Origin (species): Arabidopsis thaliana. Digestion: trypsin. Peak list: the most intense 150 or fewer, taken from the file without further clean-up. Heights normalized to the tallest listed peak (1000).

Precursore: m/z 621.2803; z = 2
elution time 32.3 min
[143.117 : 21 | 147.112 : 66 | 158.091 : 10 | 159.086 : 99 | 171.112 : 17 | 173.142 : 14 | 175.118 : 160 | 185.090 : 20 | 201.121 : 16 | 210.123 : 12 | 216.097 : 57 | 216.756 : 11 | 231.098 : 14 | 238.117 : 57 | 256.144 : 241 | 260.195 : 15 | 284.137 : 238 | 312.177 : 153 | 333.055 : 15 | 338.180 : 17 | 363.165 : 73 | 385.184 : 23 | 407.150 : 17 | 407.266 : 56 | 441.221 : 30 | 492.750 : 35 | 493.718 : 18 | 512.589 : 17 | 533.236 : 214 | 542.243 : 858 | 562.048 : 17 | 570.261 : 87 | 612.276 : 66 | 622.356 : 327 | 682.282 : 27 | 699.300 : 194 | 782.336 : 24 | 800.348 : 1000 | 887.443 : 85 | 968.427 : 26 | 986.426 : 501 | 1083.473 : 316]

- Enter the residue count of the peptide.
  Residue count: 10.

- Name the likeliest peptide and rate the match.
  GTPWTEEEHR
P(correct): 99%

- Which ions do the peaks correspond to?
  y6 800.348, y8^2 542.243, y7 986.426, y8 1083.473, PW-28 internal 256.144, PW internal 284.137, y8-18^2 533.236, y5 699.300, y1 175.118, y2 312.177, y4 570.261, p-18^2 612.276, b3-18 238.117, y3 441.221, y5-17 682.282, y7-18 968.427, y6-18 782.336, TPW internal 385.184, y7^2 493.718, TE internal 231.098, y1-17 158.091

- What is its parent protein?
  Transcription factor KUA1 (KUA1, Q9LVS0), residues 95 to 104; number of other genes with the same peptide: 3.